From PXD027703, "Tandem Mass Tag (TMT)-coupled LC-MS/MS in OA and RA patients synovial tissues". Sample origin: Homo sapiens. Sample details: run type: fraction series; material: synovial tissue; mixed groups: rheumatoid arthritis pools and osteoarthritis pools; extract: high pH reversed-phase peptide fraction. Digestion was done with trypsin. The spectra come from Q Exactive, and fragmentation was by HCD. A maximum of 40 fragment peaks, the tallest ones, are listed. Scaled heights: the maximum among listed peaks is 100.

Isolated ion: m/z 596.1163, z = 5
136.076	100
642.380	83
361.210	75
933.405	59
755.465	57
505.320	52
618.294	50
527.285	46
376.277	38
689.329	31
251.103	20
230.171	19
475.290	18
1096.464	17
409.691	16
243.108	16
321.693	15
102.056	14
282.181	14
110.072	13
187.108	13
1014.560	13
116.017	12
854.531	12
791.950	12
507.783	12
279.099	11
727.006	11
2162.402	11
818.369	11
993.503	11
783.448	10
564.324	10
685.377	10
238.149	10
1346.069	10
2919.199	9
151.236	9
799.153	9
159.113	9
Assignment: (+229.16)-MPC(+57.02)AEDYLSVVLNQLC(+57.02)VLHEK(+229.16) [very strong, 99%]
Modified residues: a TMT 6/10/11-plex tag on the N-terminus, carbamidomethylation on C3, carbamidomethylation on C16 and a TMT 6/10/11-plex tag on K21
Calculated mass: 2975.5325 Da
Error: +4.2 ppm
Matched intensity: 79%
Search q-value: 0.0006
Fragment matches: 376.277 = y1, 505.320 = y2, 642.380 = y3, 321.693 = y3(2+), 755.465 = y4, 854.531 = y5, 1014.560 = y6, 507.783 = y6(2+), 564.324 = y7(2+), 685.377 = y9(2+), 361.210 = b1, 618.294 = b3, 689.329 = b4, 818.369 = b5, 933.405 = b6, 1096.464 = b7, 159.113 = int. SV-28, 187.108 = int. SV, 243.108 = int. NQ, 251.103 = int. DY-28, 279.099 = int. DY, 102.056 = immonium E, 110.072 = immonium H, 136.076 = immonium Y, 230.171 = whole tag